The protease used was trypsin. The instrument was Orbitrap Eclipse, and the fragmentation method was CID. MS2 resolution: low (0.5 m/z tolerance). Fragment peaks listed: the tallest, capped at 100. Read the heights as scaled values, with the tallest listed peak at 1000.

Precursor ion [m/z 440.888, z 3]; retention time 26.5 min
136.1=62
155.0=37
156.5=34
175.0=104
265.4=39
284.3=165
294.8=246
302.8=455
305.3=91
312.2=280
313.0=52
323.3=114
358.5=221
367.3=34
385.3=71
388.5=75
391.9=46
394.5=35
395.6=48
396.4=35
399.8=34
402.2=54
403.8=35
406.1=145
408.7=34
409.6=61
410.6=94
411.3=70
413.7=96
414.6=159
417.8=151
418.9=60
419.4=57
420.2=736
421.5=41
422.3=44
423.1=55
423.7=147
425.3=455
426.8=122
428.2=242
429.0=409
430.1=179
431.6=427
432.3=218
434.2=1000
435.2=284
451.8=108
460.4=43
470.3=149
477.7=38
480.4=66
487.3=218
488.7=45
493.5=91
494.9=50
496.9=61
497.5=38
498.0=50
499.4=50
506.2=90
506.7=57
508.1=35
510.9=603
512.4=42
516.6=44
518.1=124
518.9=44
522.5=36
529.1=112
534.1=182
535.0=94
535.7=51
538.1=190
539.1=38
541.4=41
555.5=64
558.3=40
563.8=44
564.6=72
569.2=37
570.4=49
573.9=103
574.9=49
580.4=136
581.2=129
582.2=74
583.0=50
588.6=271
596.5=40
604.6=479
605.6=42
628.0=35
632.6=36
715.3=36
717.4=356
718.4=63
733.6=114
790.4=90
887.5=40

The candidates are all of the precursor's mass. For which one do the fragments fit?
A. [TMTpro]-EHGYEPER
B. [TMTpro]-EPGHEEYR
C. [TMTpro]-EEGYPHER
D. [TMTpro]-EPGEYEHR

Candidate D: [TMTpro]-EPGEYEHR. Counting the matched b and y ions gives 8 for A, 11 for B, 6 for C and 14 for D.

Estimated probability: 95%
Labelled peaks: 175.0 = y1, 312.2 = y2, 604.6 = y4, 302.8 = y4²⁺, 790.4 = y6, 887.5 = y7, 434.2 = b1, 717.4 = b4, 573.9 = b7²⁺, 406.1 = a1, 136.1 = Y immonium, 605.6 = y4 M+1, 718.4 = b4 M+1